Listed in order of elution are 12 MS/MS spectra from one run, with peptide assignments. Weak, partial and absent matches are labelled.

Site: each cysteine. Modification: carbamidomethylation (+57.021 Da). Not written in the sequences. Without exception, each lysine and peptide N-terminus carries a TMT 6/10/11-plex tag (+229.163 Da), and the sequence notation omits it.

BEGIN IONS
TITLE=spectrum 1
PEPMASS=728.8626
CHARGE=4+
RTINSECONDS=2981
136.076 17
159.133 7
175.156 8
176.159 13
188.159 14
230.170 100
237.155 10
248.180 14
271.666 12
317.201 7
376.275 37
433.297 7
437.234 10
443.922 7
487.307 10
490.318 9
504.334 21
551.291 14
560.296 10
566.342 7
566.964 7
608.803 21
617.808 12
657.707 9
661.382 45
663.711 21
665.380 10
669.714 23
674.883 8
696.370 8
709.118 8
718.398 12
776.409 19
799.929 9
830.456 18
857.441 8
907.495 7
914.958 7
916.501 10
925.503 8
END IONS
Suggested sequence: SRSTTELDDY[Phospho]STNKN[Deamidated]GNNK - 0.70 or SRS[Phospho]TTELDDYSTNKNGNNK picked at isotope +1 - 0.10
Neutral mass: 2911.421 Da
Assignments for the first candidate: y(1) (376.275), y(2) (490.318), y(5) (776.409), y(8)^2 (674.883), y(9)^2 (718.398), b(1) (317.201), b(2)^2 (237.155), b(4) (661.382), b(8)^2 (560.296), b(9)^2 (617.808), b(3)-H2O^2 (271.666), b(6)-H2O^2 (437.234), b(8)-H2O^2 (551.291), b(9)-H2O^2 (608.803), imm. Y (136.076), whole tag (230.170)

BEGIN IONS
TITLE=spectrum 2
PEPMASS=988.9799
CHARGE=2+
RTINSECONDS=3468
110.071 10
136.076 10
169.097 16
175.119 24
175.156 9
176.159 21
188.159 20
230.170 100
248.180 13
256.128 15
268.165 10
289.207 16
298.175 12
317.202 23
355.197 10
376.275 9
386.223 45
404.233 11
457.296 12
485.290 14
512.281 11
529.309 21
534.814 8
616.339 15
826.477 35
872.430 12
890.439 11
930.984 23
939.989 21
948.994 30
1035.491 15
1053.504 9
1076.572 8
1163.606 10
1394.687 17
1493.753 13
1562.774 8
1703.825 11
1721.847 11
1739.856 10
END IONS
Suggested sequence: SS[Phospho]VGSSSSYPISPAVSR - 0.90
Backbone bonds with an ion: 9 of 16; Protein: Plectin (PLEC, Q15149); Protein positions: 4385-4401; Neutral mass: 1975.945 Da
Assignments: y(1) (175.119), y(5) (529.309), y(6) (616.339), y(8) (826.477), y(10) (1076.572), y(11) (1163.606), y(14) (1394.687), y(15) (1493.753), b(1) (317.202), y(5)-NH3 (512.281), y(16)-H3PO4 (1562.774), b(2)-H3PO4 (386.223), b(3)-H3PO4 (485.290), b(8)-H3PO4 (890.439), b(9)-H3PO4 (1053.504), a(1) (289.207), precursor-H3PO4^2 (939.989), PA internal (169.097), SPA internal (256.128), PAV internal (268.165), PIS internal (298.175), SPAV internal (355.197), imm. Y (136.076), whole tag (230.170)

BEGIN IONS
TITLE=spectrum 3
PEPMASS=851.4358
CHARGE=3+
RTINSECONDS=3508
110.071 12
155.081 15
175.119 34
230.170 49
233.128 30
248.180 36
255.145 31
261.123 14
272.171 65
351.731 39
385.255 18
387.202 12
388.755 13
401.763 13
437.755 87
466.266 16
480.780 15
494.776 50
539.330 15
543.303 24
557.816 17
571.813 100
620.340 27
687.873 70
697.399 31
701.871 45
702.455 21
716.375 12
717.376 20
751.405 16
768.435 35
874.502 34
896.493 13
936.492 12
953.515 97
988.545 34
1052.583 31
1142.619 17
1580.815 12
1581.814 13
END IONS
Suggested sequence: IAMETRGLADSGQGSFTGQGIAR - 0.75
Neutral mass: 2551.286 Da
Assignments: y(1) (175.119), y(9) (936.492), b(6)^2 (466.266), b(7) (988.545), b(7)^2 (494.776), b(11)^2 (687.873), b(12)^2 (716.375), whole tag (230.170)

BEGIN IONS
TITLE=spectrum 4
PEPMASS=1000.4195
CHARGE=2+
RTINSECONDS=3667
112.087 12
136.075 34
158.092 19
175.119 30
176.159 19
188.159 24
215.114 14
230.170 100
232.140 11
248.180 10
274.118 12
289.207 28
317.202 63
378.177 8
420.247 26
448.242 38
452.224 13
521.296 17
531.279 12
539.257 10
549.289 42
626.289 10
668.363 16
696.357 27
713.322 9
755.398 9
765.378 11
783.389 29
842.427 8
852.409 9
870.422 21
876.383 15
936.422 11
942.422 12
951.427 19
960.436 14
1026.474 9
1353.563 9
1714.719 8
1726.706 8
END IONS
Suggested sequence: SMTFSSSS[Phospho]YSSSGYGR - 0.70 or SMTFSSS[Phospho]SYSSSGYGR - 0.25
Localization is not certain.
Protein: Plectin (PLEC, Q15149); Protein positions: 4651-4666; Neutral mass: 1998.824 Da
Assignments for the first candidate: y(1) (175.119), y(2) (232.140), y(4) (452.224), y(5) (539.257), y(6) (626.289), y(7) (713.322), y(8) (876.383), b(1) (317.202), b(2) (448.242), b(3) (549.289), b(4) (696.357), b(5) (783.389), b(6) (870.422), y(1)-NH3 (158.092), y(2)-NH3 (215.114), y(3)-NH3 (378.177), y(13)-H3PO4 (1353.563), b(3)-H2O (531.279), b(5)-H2O (765.378), b(6)-H2O (852.409), b(8)-H3PO4 (1026.474), a(1) (289.207), a(2) (420.247), a(3) (521.296), a(4) (668.363), a(5) (755.398), a(6) (842.427), precursor-H3PO4^2 (951.427), imm. R-NH3 (112.087), imm. Y (136.075), whole tag (230.170)

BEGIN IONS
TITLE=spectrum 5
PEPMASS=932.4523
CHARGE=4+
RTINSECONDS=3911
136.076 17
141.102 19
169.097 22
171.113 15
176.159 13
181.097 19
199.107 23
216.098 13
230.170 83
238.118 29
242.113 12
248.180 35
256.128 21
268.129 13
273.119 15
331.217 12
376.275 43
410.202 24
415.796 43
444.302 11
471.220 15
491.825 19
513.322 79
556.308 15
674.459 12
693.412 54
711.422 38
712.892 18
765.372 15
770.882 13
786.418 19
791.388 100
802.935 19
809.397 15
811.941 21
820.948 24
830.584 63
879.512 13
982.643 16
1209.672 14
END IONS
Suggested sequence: TLS[Phospho]PTPAS[Phospho]ATAPTSQGIPTSDEEST[Phospho]PKK - 0.15 or TLS[Phospho]PTPASAT[Phospho]APTSQGIPTSDEEST[Phospho]PKK - 0.10 or TLS[Phospho]PTPAS[Phospho]ATAPTS[Phospho]QGIPTSDEESTPKK - 0.05 or TLS[Phospho]PTPAS[Phospho]ATAPTSQGIPTSDEES[Phospho]TPKK - 0.05
Localization is not certain.
Neutral mass: 3725.780 Da
Assignments for the first candidate: y(1) (376.275), y(3) (830.584), y(3)^2 (415.796), b(1) (331.217), b(2) (444.302), b(5) (809.397), y(6)-H2O (1209.672), y(9)-H2O^2 (770.882), b(3)-H3PO4 (513.322), b(5)-H3PO4 (711.422), b(5)-H2O (791.388), b(7)-H3PO4 (879.512), PA-CO internal (141.102), PA internal (169.097), GI internal (171.113), PT-H2O internal (181.097), PT internal (199.107), SQ internal (216.098), SQG internal (273.119), PTSQG internal (471.220), whole tag (230.170)

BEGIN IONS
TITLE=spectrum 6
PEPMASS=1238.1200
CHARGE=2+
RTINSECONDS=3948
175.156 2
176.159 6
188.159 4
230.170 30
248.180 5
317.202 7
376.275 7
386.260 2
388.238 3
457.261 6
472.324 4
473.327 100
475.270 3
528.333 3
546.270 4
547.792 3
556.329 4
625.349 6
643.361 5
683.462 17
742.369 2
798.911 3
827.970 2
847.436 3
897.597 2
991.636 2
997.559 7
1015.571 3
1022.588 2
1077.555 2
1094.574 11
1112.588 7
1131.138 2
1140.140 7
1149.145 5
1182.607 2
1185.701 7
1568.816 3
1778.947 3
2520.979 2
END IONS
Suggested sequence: SASVSPTRNS[Phospho]S[Phospho]NTLPIPK picked at isotope +1 - 0.45 or SASVS[Phospho]PTRNS[Phospho]SNTLPIPK picked at isotope +1 - 0.15 or SASVS[Phospho]PTRNSS[Phospho]NTLPIPK picked at isotope +1 - 0.10 or SASVS[Phospho]PT[Phospho]RN[Deamidated]SSNTLPIPK - 0.05
Neutral mass: 2474.225 Da (M+1 peak)
Assignments for the first candidate: y(1) (376.275), y(2) (473.327), y(4) (683.462), y(6) (897.597), b(1) (317.202), b(2) (388.238), b(3) (475.270), b(8) (1015.571), b(3)-H2O (457.261), b(4)-H2O (556.329), b(5)-H2O (643.361), b(8)-H2O (997.559), b(9)-NH3 (1112.588), whole tag (230.170)

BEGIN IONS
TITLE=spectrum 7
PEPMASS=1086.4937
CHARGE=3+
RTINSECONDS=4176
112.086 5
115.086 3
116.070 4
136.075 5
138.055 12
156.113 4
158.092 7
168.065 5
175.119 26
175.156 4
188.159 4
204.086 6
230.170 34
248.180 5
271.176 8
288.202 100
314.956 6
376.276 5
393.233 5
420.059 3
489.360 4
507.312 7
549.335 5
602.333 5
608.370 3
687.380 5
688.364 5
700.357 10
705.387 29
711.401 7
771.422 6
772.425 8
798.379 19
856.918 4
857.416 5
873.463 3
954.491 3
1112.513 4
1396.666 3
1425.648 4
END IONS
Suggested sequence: YRSS[Phospho]PTVYNS[Phospho]PTDKEDYMTDLR picked at isotope +1 - 0.40 or YRSS[Phospho]PTVY[Phospho]NSPTDKEDYMTDLR picked at isotope +1 - 0.15 or YRSS[Phospho]PT[Phospho]VYNSPTDKEDYMTDLR picked at isotope +1 - 0.10 or YRS[Phospho]SPTVYNS[Phospho]PTDKEDYMTDLR picked at isotope +1 - 0.05
Localization is not certain.
Neutral mass: 3256.459 Da (M+1 peak)
Assignments for the first candidate: y(1) (175.119), y(2) (288.202), y(6) (798.379), y(9)^2 (700.357), y(12)^2 (856.918), b(1) (393.233), b(2) (549.335), y(1)-NH3 (158.092), y(2)-NH3 (271.176), b(4)-H3PO4 (705.387), a(3) (608.370), DKE internal (602.333), imm. R-NH3 (112.086), imm. Y (136.075), whole tag (230.170), y(12)^2 13C (857.416)

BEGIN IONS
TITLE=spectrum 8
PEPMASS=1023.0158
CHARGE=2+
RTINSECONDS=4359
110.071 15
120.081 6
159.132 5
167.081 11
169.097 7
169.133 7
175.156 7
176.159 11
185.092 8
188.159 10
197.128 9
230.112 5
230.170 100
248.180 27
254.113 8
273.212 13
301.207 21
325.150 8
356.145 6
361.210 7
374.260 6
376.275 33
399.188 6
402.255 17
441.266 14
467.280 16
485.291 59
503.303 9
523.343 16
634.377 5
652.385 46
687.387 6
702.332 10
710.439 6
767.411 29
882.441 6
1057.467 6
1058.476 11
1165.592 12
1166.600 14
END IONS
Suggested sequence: ATTPSLPS[Phospho]VDN[Deamidated]EFK - 0.80
Neutral mass: 2044.017 Da
Assignments: y(1) (376.275), y(2) (523.343), y(3) (652.385), y(4) (767.411), y(5) (882.441), b(1) (301.207), b(2) (402.255), b(3) (503.303), b(5) (687.387), y(3)-H2O (634.377), b(3)-H2O (485.291), a(1) (273.212), a(2) (374.260), PS-H2O internal (167.081), PS internal (185.092), imm. F (120.081), whole tag (230.170)

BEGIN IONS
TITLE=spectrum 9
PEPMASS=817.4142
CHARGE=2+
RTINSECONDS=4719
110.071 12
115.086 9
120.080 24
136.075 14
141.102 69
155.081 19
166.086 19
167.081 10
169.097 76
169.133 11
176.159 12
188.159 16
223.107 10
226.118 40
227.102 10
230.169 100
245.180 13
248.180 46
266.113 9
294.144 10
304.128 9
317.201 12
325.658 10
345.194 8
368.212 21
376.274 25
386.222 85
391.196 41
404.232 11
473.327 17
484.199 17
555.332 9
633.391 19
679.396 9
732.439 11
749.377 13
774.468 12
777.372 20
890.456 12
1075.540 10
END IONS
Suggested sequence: SS[Phospho]PPVLQGPAPAGF - 0.99
Backbone bonds with an ion: 9 of 13; Protein: Protein transport protein Sec16A (SEC16A, O15027); Protein positions: 73-86; Neutral mass: 1632.814 Da
Assignments: y(1) (166.086), y(2) (223.107), y(3) (294.144), y(4) (391.196), b(1) (317.201), b(2) (484.199), b(5) (777.372), b(6) (890.456), b(8) (1075.540), b(2)-H3PO4 (386.222), b(5)-H3PO4 (679.396), a(5) (749.377), GPA internal (226.118), imm. F (120.080), whole tag (230.169)

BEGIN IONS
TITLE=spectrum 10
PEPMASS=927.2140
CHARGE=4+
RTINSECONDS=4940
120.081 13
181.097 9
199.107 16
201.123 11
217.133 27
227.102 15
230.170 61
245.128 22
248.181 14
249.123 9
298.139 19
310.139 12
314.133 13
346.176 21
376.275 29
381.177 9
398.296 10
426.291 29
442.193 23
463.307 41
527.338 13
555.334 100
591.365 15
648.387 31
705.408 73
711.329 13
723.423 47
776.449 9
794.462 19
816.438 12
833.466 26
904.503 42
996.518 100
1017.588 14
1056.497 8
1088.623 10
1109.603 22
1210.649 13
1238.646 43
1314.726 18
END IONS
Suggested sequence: PVEPAASDLEPFT[Phospho]PTDQSVTPEAIAQGGQSK - 0.50 or PVEPAASDLEPFTPTDQSVT[Phospho]PEAIAQGGQSK - 0.25 or PVEPAASDLEPFTPTDQS[Phospho]VTPEAIAQGGQSK - 0.10 or PVEPAASDLEPFTPT[Phospho]DQSVTPEAIAQGGQSK - 0.05
Localization is not certain.
Protein: Mediator of DNA damage checkpoint protein 1 (MDC1, Q14676); Protein positions: 1652-1682; Neutral mass: 3704.827 Da
Assignments for the first candidate: y(1) (376.275), y(2) (463.307), y(3) (591.365), y(4) (648.387), y(5) (705.408), y(6) (833.466), y(7) (904.503), y(8) (1017.588), y(9) (1088.623), y(11) (1314.726), b(2) (426.291), b(3) (555.334), b(5) (723.423), b(6) (794.462), b(8) (996.518), b(9) (1109.603), b(10) (1238.646), y(6)-NH3 (816.438), b(6)-H2O (776.449), a(2) (398.296), a(3) (527.338), a(10) (1210.649), PT-H2O internal (181.097), PT internal (199.107), VT internal (201.123), PF-CO internal (217.133), EP internal (227.102), PF internal (245.128), EPA internal (298.139), PTD internal (314.133), PTDQ internal (442.193), imm. F (120.081), whole tag (230.170)

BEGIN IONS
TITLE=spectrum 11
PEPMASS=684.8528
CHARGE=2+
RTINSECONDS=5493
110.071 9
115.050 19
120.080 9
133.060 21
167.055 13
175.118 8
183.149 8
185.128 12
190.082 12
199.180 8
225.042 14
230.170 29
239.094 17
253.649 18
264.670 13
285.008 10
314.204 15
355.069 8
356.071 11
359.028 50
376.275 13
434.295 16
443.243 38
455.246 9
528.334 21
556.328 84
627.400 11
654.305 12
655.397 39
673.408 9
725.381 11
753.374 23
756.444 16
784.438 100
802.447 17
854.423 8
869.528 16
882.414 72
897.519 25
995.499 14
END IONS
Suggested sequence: SGS[Phospho]IVELIAGGG - 0.85 or S[Phospho]GSIVELIAGGG - 0.15
Localization is not certain.
Backbone bonds with an ion: 6 of 11; Protein: Huntingtin (HTT, P42858); Protein positions: 417-428; Neutral mass: 1367.691 Da
Assignments for the first candidate: y(2) (133.060), y(3) (190.082), b(4) (654.305), b(5) (753.374), b(6) (882.414), b(7) (995.499), y(2)-H2O (115.050), b(3)-H3PO4 (443.243), b(4)-H3PO4 (556.328), b(5)-H3PO4 (655.397), b(6)-H3PO4 (784.438), b(7)-H3PO4 (897.519), a(5) (725.381), a(6) (854.423), IA internal (185.128), whole tag (230.170)

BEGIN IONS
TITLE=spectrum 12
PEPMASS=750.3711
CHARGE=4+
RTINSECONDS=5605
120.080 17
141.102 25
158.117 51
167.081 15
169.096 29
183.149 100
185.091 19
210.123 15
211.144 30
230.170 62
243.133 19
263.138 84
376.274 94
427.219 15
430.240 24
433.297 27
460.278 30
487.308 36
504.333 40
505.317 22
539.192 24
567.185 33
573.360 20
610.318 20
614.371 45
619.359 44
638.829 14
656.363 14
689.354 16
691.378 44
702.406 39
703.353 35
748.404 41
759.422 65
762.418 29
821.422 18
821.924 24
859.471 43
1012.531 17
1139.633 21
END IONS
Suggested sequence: MVIQ[Deamidated]GPSSPQGEAMVT[Phospho]DVLEDQK - 0.90
Backbone bonds with an ion: 8 of 22; Protein: TP53-binding protein 1 (TP53BP1, Q12888); Protein positions: 1107-1129; Neutral mass: 2997.455 Da
Assignments: y(1) (376.274), y(2) (504.333), y(3) (619.359), y(4) (748.404), b(2) (460.278), b(3) (573.360), b(4) (702.406), b(5) (759.422), y(2)-NH3 (487.308), b(8)-H2O (1012.531), whole tag (230.170)

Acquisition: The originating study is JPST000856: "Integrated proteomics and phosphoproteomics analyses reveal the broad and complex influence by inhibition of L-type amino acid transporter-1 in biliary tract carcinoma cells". This one is from Homo sapiens. Conditions of this sample: strain: KKU-213; material: biliary tract cancer cells; extract: IMAC phosphopeptide enrichment. The digesting enzyme was trypsin. Measurements were performed with Q Exactive as the instrument.